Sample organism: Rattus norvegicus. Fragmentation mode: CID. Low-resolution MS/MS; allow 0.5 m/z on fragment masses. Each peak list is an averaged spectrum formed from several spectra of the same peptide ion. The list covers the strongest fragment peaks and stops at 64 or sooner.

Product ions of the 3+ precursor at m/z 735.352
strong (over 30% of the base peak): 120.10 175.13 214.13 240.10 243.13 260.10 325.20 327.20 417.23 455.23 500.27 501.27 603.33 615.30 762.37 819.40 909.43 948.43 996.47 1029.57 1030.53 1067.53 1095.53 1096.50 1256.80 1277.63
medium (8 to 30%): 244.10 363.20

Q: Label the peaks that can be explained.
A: b9+ 1095.53 | y4+ 500.27 | y6+ 762.37 | y7+ 909.43 | y8+ 996.47 | immonium F 120.10 | b8+ 948.43 | y5+ 615.30 | b7+ 819.40 | b2+ 240.10 | b11-H2O+ 1277.63 | a3+ 325.20 | b5+ 603.33 | y4+ iso1 501.27 | b9+ iso1 1096.50 | y1+ 175.13 | y7++ 455.23 | y3+ 363.20

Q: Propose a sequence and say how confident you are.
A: Q[Gln->pyro-Glu]QILHSEEFLSFFDHSTR 99%

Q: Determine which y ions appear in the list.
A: y1, y3, y4, y5, y6, y7 and y8.

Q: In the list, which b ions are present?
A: b2, b5, b7, b8 and b9.

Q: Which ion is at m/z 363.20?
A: The ion observed at m/z 363.20 is y3+. It represents the last 3 residues (STR), charge 1+.

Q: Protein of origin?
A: Cytoplasmic dynein 1 intermediate chain 2 (Dync1i2, Q62871), residues 214 to 231.